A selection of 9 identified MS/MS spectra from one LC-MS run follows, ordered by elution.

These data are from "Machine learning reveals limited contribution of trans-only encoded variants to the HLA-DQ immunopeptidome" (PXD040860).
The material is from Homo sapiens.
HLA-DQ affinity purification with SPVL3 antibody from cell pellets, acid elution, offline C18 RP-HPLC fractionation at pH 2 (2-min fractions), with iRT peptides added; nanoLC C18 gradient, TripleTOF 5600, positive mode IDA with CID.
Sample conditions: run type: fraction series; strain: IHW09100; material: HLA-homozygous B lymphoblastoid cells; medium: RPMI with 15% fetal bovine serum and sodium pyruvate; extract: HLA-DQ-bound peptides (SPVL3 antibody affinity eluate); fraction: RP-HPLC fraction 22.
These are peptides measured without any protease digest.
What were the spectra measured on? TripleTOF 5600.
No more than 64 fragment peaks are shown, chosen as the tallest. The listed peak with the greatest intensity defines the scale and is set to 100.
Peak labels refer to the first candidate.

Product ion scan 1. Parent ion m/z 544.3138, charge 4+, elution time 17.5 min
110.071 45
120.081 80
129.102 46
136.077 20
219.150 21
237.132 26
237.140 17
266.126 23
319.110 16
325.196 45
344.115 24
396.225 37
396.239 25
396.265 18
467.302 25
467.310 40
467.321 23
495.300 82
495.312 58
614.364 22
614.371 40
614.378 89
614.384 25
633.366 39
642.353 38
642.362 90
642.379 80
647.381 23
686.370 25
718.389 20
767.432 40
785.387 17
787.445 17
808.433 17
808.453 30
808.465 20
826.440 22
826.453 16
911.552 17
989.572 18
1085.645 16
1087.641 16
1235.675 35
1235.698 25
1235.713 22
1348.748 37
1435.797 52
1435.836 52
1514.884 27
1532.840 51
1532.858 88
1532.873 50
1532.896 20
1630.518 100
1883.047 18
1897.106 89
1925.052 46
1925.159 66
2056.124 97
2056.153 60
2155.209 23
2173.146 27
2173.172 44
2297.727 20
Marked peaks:
| m/z | ion |
|---|---|
| 826.440 | y7 |
| 1235.675 | y11 |
| 1435.797 | y13 |
| 718.389 | y13 2+ |
| 1532.840 | y14 |
| 325.196 | b3 |
| 396.239 | b4 |
| 495.300 | b5 |
| 642.379 | b6 |
| 826.453 | b8 |
| 1348.748 | b13 |
| 686.370 | b19 3+ |
| 1514.884 | y14-H2O |
| 808.453 | b8-H2O |
| 467.310 | a5 |
| 614.371 | a6 |
| 110.071 | H immonium |
| 120.081 | F immonium |
Suggested sequence: APRAVFPSIVGRPRHQGVMV
Certainty: fairly confident
Modified residues: none; Theoretical neutral mass: 2173.2055 Da; Error: +9.5 ppm; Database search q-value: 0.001; Residues whose order the peaks leave open: A1-R3, V10-P13, R14-M19

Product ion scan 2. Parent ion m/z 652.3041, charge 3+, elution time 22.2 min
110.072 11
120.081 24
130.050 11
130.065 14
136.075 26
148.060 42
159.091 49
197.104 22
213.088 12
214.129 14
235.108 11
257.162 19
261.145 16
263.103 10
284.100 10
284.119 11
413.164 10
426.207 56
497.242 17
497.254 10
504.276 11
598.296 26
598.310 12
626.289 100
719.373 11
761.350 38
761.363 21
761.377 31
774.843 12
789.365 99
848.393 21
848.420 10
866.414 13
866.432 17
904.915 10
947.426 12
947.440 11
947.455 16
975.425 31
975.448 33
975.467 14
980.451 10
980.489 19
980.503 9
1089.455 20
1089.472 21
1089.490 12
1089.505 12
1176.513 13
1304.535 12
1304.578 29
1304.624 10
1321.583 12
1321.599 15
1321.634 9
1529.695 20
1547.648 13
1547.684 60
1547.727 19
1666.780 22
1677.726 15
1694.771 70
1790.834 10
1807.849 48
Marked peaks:
| m/z | ion |
|---|---|
| 148.060 | y1 |
| 261.145 | y2 |
| 866.432 | y7 |
| 980.451 | y8 |
| 1529.695 | y12 |
| 214.129 | b2 |
| 426.207 | b4 |
| 497.242 | b5 |
| 626.289 | b6 |
| 789.365 | b7 |
| 975.425 | b8 |
| 1089.472 | b9 |
| 1176.513 | b10 |
| 1304.578 | b11 |
| 1547.684 | b13 |
| 1694.771 | b14 |
| 1807.849 | b15 |
| 130.050 | y1-H2O |
| 761.377 | y6-H2O |
| 848.420 | y7-H2O |
| 197.104 | b2-NH3 |
| 1677.726 | b14-NH3 |
| 1790.834 | b15-NH3 |
| 598.296 | a6 |
| 761.363 | a7 |
| 947.440 | a8 |
| 1666.780 | a14 |
| 213.088 | int(PD) |
| 235.108 | int(DF-CO) |
| 257.162 | int(QK) |
| 263.103 | int(DF) |
| 284.119 | int(PDA) |
| 413.164 | int(PDAE) |
| 504.276 | int(KDFL) |
| 120.081 | F immonium |
| 136.075 | Y immonium |
| 159.091 | W immonium |
Suggested sequence: GRPDAEYWNSQKDFLE
Certainty: confident
Modified residues: none; Theoretical neutral mass: 1953.8857 Da; Error: +2.4 ppm; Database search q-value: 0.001; Residues whose order the peaks leave open: G1-R2, P3-D4, K12-D13

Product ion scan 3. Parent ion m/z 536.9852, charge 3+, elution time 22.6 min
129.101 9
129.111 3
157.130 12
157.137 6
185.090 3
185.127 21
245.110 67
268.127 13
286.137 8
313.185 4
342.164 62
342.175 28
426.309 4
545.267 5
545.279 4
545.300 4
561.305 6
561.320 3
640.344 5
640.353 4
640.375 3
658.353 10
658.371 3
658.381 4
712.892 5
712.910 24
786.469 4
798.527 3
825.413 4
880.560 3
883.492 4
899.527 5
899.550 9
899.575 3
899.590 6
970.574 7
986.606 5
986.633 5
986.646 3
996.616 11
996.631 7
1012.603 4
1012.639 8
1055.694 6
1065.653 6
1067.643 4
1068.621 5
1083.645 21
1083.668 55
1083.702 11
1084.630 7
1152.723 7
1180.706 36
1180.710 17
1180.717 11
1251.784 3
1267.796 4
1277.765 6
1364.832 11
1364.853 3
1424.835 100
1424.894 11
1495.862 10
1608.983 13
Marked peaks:
| m/z | ion |
|---|---|
| 245.110 | y2 |
| 342.164 | y3 |
| 880.560 | y8 |
| 1424.835 | y13 |
| 712.910 | y13 2+ |
| 1495.862 | y14 |
| 185.127 | b2 |
| 970.574 | b9 |
| 1083.668 | b10 |
| 1267.796 | b12 |
| 1364.832 | b13 |
| 561.320 | y10-H2O 2+ |
| 1065.653 | b10-H2O |
| 157.137 | a2 |
| 185.090 | int(PS) |
| 268.127 | int(PST-H2O) |
| 286.137 | int(PST) |
| 426.309 | int(KIIA) |
| 545.279 | int(PSTMK) |
| 658.353 | int(PSTMKI) |
Suggested sequence: LAPSTMKIKIIAPPE
Certainty: confident
Modified residues: none; Theoretical neutral mass: 1607.9321 Da; Error: +1.1 ppm; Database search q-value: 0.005; Residues whose order the peaks leave open: P3-K7, I8-K9, I11-A12, P14-E15

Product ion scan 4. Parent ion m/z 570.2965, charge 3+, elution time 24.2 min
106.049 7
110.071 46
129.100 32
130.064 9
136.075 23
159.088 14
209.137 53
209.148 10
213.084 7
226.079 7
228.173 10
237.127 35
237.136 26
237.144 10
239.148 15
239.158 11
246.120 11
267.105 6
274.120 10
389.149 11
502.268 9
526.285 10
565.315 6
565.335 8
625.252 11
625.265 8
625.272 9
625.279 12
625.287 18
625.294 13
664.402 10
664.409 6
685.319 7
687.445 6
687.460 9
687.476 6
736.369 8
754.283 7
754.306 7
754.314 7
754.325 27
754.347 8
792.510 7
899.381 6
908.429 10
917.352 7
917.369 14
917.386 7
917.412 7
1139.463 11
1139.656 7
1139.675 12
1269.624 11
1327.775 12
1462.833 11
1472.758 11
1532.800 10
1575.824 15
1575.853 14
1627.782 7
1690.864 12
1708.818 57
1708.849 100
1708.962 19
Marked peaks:
| m/z | ion |
|---|---|
| 106.049 | y1 |
| 565.335 | y5 |
| 664.402 | y6 |
| 792.510 | y7 |
| 1472.758 | y12 |
| 237.136 | b2 |
| 625.272 | b5 |
| 754.314 | b6 |
| 917.386 | b7 |
| 1532.800 | b12 |
| 899.381 | b7-H2O |
| 209.137 | a2 |
| 389.149 | int(SWD) |
| 110.071 | H immonium |
| 136.075 | Y immonium |
Suggested sequence: HVSWDEYKVKFLAS
Certainty: confident
Modified residues: none; Theoretical neutral mass: 1707.8621 Da; Error: +3.3 ppm; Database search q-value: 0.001; Residues whose order the peaks leave open: H1-V2, S3-D5, K10-L12

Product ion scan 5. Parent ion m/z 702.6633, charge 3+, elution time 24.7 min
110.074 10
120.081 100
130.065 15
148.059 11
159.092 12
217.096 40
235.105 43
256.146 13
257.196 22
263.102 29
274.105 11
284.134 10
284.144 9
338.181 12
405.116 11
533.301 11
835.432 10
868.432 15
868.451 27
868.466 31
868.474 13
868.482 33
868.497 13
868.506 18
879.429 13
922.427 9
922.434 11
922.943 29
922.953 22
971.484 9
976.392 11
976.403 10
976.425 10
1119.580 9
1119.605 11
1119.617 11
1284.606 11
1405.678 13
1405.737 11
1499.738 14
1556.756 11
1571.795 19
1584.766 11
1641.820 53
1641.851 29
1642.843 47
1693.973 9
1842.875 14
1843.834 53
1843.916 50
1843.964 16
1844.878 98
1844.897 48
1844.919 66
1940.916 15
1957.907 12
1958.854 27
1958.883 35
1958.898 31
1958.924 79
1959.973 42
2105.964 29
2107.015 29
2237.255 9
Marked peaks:
| m/z | ion |
|---|---|
| 148.059 | y1 |
| 868.466 | y7 |
| 1499.738 | y12 |
| 1641.820 | y14 |
| 1843.916 | y16 |
| 922.434 | y16 2+ |
| 1958.898 | y17 |
| 263.102 | b2 |
| 1958.924 | b17 |
| 1940.916 | b17-H2O |
| 235.105 | a2 |
| 2105.964 | prec |
| 274.105 | int(SDA) |
| 120.081 | F immonium |
| 159.092 | W immonium |
| 1642.843 | y14 isotope |
| 1844.897 | y16 isotope |
Suggested sequence: FDSDAASQRMEPRAPWIE
Certainty: fairly confident
Modified residues: none; Theoretical neutral mass: 2104.9636 Da; Error: +2.1 ppm; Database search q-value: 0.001; Residues whose order the peaks leave open: S3-D4, S7-E11, P12-I17

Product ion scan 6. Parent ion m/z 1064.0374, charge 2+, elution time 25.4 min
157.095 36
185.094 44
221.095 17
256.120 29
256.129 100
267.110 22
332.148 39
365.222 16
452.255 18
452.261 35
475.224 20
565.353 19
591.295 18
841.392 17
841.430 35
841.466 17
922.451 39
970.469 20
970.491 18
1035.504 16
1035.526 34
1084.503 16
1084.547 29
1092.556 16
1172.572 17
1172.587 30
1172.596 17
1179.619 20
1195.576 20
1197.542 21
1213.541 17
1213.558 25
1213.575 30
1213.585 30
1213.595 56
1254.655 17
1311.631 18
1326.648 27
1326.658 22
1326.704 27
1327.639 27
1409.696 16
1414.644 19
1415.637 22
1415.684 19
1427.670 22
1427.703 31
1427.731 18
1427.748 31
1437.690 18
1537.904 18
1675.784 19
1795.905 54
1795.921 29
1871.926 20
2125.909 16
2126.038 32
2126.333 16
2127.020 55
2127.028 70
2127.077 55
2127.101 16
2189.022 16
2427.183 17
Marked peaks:
| m/z | ion |
|---|---|
| 332.148 | y3 |
| 922.451 | y8 |
| 1035.504 | y9 |
| 1172.572 | y10 |
| 1415.637 | y12 |
| 1871.926 | y16 |
| 185.094 | b2 |
| 256.129 | b3 |
| 1092.556 | b10 |
| 1795.905 | b16 |
| 452.255 | b5-H2O |
| 565.353 | b6-H2O |
| 157.095 | a2 |
| 2127.028 | prec |
Suggested sequence: SPALTIENEHIRATFDPDT
Certainty: fairly confident
Modified residues: none; Theoretical neutral mass: 2126.0280 Da; Error: +15.1 ppm; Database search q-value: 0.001; Residues whose order the peaks leave open: S1-P2, L4-E7, N8-E9, R12-D16, P17-T19

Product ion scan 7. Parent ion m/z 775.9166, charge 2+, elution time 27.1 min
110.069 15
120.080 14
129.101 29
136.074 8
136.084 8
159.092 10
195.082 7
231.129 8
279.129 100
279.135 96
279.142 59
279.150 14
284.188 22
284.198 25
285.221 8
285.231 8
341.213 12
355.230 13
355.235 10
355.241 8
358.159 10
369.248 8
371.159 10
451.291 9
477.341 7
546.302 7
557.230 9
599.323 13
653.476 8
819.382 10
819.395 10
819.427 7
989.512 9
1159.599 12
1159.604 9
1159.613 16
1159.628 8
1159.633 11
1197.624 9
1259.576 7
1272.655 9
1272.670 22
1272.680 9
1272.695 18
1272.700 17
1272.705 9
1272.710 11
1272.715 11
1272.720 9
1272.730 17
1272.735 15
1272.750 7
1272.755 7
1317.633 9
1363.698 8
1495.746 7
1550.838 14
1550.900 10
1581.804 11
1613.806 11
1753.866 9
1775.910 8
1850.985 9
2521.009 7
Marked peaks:
| m/z | ion |
|---|---|
| 279.135 | y2 |
| 284.198 | b3 |
| 355.235 | b4 |
| 1159.613 | b12 |
| 1272.695 | b13 |
| 1363.698 | y13-NH3 |
| 1550.838 | prec |
| 136.074 | Y immonium |
Suggested sequence: AVLAVGYGEKNGIPY
Certainty: fairly confident
Modified residues: none; Theoretical neutral mass: 1549.8140 Da; Error: +3.0 ppm; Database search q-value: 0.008; Residues whose order the peaks leave open: A1-L3, V5-G12, P14-Y15

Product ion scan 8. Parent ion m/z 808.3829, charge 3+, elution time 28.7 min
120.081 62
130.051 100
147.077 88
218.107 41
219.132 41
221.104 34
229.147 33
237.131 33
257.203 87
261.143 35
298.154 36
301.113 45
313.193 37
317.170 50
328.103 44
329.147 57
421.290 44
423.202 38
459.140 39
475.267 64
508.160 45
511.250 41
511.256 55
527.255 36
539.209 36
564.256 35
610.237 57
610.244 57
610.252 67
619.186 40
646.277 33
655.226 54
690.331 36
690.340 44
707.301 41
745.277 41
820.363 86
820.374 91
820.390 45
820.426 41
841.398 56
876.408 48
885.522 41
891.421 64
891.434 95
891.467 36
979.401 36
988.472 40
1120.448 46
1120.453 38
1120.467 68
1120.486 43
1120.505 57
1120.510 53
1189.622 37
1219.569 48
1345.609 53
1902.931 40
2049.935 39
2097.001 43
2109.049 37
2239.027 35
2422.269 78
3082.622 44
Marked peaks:
| m/z | ion |
|---|---|
| 147.077 | y1 |
| 218.107 | y2 |
| 690.340 | y6 |
| 876.408 | y7 |
| 610.244 | b6 |
| 707.301 | b7 |
| 820.390 | b8 |
| 891.421 | b9 |
| 1120.486 | b11 |
| 1219.569 | b12 |
| 130.051 | y1-NH3 |
| 329.147 | y3-H2O |
| 301.113 | int(AND) |
| 511.250 | int(PLAND) |
| 539.209 | int(PNPDD) |
Suggested sequence: APNPDDPLANDVAEQWKTNEAQ
Certainty: fairly confident
Modified residues: none; Theoretical neutral mass: 2422.1037 Da; Error: +9.6 ppm; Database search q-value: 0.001; Residues whose order the peaks leave open: A1-D6, N10-D11, A13-Q15, K17-E20

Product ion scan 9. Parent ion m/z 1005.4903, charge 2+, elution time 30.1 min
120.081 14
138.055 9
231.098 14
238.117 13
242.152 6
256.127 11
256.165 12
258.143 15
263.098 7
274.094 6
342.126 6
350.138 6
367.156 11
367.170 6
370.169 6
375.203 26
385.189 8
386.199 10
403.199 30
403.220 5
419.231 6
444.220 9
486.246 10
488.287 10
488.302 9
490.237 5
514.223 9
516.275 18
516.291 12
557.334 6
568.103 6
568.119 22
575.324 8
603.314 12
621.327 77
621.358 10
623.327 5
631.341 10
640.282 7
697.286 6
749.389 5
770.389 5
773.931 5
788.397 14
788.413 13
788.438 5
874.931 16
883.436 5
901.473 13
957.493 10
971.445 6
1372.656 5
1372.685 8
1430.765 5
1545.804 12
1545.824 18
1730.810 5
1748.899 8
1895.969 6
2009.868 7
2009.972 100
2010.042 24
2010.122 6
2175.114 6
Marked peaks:
| m/z | ion |
|---|---|
| 231.098 | y2 |
| 444.220 | y4 |
| 957.493 | y9 |
| 1545.804 | y14 |
| 263.098 | b2 |
| 350.138 | b3 |
| 370.169 | y3-NH3 |
| 770.389 | y7-NH3 |
| 1372.685 | y12-NH3 |
| 1730.810 | y16-NH3 |
| 2009.972 | prec |
| 120.081 | F immonium |
Suggested sequence: FDSDVGEFRAVTELGRPD
Certainty: fairly confident
Modified residues: none; Theoretical neutral mass: 2008.9490 Da; Error: +8.5 ppm; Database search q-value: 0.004; Residues whose order the peaks leave open: F1-D2, V5-R9, A10-L14, G15-R16, P17-D18